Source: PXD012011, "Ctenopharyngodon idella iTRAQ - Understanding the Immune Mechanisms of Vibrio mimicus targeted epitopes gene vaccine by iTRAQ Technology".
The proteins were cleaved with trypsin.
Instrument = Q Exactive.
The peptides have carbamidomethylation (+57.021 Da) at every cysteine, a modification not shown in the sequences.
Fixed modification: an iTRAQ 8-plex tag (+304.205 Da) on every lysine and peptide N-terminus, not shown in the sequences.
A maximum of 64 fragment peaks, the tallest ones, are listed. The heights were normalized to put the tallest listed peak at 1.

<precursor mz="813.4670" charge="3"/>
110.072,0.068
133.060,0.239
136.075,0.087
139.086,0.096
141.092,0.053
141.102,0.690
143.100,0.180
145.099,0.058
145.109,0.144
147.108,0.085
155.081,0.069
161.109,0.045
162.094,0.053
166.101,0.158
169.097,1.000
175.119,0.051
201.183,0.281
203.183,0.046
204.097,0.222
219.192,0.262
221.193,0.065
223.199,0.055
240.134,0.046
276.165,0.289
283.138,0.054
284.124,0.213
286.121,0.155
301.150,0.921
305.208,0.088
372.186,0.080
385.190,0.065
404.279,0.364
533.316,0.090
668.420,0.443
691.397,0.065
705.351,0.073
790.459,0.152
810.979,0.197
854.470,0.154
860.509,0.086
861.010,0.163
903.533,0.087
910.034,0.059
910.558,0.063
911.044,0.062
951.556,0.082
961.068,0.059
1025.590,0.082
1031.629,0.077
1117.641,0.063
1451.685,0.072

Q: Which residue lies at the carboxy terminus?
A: N = asparagine.

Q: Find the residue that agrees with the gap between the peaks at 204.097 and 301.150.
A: Measured gap 97.053 versus residue mass 97.053: a match to proline (P).

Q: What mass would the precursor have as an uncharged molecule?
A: First m/z − 1.00728, then × 3: 2437.379 Da.

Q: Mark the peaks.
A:
- 133.060: y1 +N
- 204.097: y2 +A
- 301.150: y3 +P
- 372.186: y4 +A
- 404.279: b1 +V
- 533.316: b2 +E
- 691.397: b4 +TG
- 790.459: b5 +V
- 903.533: b6 +L
- 668.420: b7(2+) +K
- 810.979: b10(2+) +PGM
- 860.509: b11(2+) +V
- 910.034: b12(2+) +V
- 283.138: y3-H2O
- 284.124: y3-NH3
- 951.556: b13-H2O(2+)
- 1025.590: b14-NH3(2+)
- 240.134: int APA
- 286.121: int PGM
- 385.190: int PGMV
- 305.208: tag ion
- 861.010: b11(2+) iso1

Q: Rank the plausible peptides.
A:
#1 VETGVLKPGMVVTFAPAN, 99%

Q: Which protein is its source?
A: Elongation factor 1-alpha (EF-1a, F8QMS8), residues 254 to 271; it is shared, with other genes numbering 1.